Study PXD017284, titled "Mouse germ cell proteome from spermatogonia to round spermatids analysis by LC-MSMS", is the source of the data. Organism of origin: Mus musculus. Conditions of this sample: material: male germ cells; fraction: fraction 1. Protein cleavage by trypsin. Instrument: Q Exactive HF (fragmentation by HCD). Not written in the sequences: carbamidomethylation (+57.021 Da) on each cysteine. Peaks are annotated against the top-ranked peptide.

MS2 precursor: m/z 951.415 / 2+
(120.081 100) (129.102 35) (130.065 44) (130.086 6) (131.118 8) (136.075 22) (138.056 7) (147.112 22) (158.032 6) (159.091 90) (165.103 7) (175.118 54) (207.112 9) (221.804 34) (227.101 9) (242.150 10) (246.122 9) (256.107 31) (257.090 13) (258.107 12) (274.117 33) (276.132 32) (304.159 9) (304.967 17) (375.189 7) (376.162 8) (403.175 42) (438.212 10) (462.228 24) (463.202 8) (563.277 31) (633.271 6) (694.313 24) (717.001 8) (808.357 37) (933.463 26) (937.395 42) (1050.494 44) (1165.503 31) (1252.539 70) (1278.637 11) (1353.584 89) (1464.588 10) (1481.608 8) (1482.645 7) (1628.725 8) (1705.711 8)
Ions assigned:
y1: 175.12
y2: 304.16
y4: 462.23
y5: 563.28
y6: 694.31
y7: 808.36
y8: 937.40
y9: 1050.49
y10: 1165.50
y11: 1252.54
y12: 1353.58
y14: 1628.73
b2: 274.12
b2-18: 256.11
b3-18: 403.18
b5-17: 633.27
a2: 246.12
internal-FQ: 276.13
immonium F: 120.08
immonium W: 159.09
Peptide: WSFQTSDLENMTSAER - 0.99
Formula: C80H120N22O30S | Backbone bonds with an ion: 12 of 15 | Protein: AT-rich interactive domain-containing protein 4B (Arid4b, A2CG63) | Position in protein: 1219-1234 | Taxon: Mus musculus